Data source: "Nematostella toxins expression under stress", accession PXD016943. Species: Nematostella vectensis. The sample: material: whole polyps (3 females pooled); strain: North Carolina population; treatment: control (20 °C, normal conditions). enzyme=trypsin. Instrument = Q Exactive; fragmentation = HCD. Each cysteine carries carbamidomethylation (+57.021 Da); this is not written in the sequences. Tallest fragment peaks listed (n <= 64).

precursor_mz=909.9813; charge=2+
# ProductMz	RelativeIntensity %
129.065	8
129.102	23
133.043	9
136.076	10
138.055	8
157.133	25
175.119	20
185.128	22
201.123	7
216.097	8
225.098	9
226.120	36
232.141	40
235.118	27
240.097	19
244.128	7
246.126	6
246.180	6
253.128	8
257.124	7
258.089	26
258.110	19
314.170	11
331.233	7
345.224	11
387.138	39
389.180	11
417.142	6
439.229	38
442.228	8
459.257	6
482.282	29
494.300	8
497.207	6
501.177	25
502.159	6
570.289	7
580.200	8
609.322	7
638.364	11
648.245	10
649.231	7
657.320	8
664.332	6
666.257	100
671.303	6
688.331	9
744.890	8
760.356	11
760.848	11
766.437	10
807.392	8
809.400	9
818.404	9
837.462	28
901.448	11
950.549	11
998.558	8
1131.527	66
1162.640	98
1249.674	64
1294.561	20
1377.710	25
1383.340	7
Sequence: AIEQQSPDIAQGVHIGR
Match probability: 99%
PTMs: none
Elemental formula: C77H127N25O26
Monoisotopic mass: 1817.9384 Da
Error: +5.3 ppm
Intensity explained: 40%
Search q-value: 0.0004
Species: Nematostella vectensis
Termini: one end was not made by the enzyme
Residues whose order the peaks leave open: A1-I2, P7-D8, G12-V13
Marked peaks: 157.133 is a2, 175.119 is y1, 185.128 is b2, 232.141 is y2, 257.124 is int. AQG, 314.170 is b3, 345.224 is y3, 442.228 is b4, 482.282 is y4, 570.289 is b5, 638.364 is y6, 657.320 is b6, 744.890 is y14-NH3++, 766.437 is y7, 809.400 is y15-NH3++, 837.462 is y8, 901.448 is prec-NH3++, 950.549 is y9, 1162.640 is y11, 1249.674 is y12, 1377.710 is y13